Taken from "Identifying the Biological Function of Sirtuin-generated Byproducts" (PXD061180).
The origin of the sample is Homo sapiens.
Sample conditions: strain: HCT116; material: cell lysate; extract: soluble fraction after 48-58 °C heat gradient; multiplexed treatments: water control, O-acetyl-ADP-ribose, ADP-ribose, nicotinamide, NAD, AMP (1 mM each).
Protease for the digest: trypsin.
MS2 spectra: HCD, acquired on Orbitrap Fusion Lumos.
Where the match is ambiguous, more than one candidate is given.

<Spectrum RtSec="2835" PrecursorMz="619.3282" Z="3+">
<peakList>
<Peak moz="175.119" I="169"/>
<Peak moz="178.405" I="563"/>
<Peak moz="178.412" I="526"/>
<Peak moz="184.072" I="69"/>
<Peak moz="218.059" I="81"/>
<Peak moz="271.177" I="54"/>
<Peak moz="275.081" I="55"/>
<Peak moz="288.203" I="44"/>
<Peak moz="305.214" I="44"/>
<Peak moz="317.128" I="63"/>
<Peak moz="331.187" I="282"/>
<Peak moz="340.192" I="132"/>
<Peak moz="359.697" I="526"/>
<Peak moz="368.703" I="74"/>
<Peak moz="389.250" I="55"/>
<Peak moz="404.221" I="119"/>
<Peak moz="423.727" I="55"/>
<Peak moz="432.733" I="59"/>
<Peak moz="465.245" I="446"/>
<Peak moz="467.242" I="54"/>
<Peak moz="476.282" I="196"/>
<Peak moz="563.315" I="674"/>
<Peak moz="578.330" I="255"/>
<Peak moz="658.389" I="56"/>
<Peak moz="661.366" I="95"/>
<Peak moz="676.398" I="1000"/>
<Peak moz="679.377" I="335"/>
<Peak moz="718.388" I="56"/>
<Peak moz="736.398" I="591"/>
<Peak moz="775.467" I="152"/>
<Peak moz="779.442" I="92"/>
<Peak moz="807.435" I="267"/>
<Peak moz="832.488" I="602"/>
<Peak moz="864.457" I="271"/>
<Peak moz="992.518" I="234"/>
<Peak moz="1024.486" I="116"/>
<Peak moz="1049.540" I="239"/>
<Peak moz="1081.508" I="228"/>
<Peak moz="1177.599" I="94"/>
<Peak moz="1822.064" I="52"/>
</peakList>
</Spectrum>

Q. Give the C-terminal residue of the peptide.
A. R, that is, arginine.

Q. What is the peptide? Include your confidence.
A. [TMTpro]-C[Carbamidomethyl]LTGAGC[Carbamidomethyl]GVLSSTLR
Estimated probability: 0.99
Other possibilities: none in contention

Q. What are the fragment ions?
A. 175.119 -> y1, 218.059 -> GC[Carbamidomethyl] internal, 271.177 -> y2-NH3, 275.081 -> GC[Carbamidomethyl]G internal, 288.203 -> y2, 305.214 -> cleaved tag, 317.128 -> C[Carbamidomethyl]GV internal, 389.250 -> y3, 465.245 -> b1, 476.282 -> y4, 563.315 -> y5, 578.330 -> b2, 658.389 -> y6-H2O, 661.366 -> b3-H2O, 676.398 -> y6, 679.377 -> b3, 718.388 -> b4-H2O, 736.398 -> b4, 775.467 -> y7, 779.442 -> a5, 807.435 -> b5, 832.488 -> y8, 864.457 -> b6, 992.518 -> y9, 1024.486 -> b7, 1049.540 -> y10, 1081.508 -> b8, 1177.599 -> y12

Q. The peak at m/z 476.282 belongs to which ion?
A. The peak at m/z 476.282 comes from y4, that is, the last 4 residues (STLR), charge 1+.

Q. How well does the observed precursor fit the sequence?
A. From the calculated m/z, 619.3278, an error of +0.6 ppm follows.

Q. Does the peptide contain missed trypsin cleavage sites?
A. None present.